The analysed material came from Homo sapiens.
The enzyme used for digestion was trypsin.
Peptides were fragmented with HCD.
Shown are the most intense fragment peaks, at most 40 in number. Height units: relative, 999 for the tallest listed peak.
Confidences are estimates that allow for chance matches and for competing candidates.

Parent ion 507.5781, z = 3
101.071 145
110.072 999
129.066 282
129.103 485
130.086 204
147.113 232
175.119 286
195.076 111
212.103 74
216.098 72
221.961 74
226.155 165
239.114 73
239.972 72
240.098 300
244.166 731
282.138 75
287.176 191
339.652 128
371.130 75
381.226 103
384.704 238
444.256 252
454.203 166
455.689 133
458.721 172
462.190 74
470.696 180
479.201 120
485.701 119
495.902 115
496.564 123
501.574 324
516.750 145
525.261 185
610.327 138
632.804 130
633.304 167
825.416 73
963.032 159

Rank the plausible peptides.
QQSQHSSQQTHPK
Match probability: 0.99
Not ruled out: nothing close

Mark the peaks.
a1: 101.071
immonium H: 110.072
y1-H2O: 129.103
y1-NH3: 130.086
y1: 147.113
int(QS): 216.098
y2-H2O: 226.155
b2-H2O: 239.114
b2-NH3: 240.098
y2: 244.166
b6-H2O²⁺: 339.652
y3: 381.226
b4-H2O: 454.203
precursor-H2O³⁺: 501.574
y9-NH3²⁺: 516.750
y9²⁺: 525.261
y5: 610.327
y11²⁺: 632.804
y11²⁺ isotope: 633.304
y7: 825.416